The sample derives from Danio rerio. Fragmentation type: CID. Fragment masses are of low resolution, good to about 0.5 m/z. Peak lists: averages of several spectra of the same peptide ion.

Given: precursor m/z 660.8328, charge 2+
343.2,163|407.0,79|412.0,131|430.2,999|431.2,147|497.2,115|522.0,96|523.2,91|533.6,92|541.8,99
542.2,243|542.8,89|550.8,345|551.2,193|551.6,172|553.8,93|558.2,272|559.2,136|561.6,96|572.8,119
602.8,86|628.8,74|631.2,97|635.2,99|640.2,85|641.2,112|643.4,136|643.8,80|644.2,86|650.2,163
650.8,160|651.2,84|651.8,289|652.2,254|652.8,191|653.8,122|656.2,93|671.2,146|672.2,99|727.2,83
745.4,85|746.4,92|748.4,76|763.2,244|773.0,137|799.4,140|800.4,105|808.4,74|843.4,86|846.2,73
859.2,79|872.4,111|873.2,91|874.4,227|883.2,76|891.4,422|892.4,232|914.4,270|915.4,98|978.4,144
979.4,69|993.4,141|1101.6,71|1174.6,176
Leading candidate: GYWDQLQSPVK
Reliability: very strong
Calculated monoisotopic mass: 1319.6510 Da
Intensity explained: 48%
Bond coverage: 8 of 10
Peak identities: 343.2 (y3 +PVK) | 430.2 (y4 +S) | 558.2 (y5 +Q) | 671.2 (y6 +L) | 799.4 (y7 +Q) | 914.4 (y8 +D) | 550.8 (y9++ +W) | 407.0 (b3 +GYW) | 522.0 (b4 +D) | 650.2 (b5 +Q) | 763.2 (b6 +L) | 891.4 (b7 +Q) | 978.4 (b8 +S) | 1174.6 (b10 +PV) | 651.8 (precursor-H2O++) | 431.2 (y4 isotope) | 559.2 (y5 isotope) | 892.4 (b7 isotope) | 915.4 (y8 isotope) | 979.4 (b8 isotope)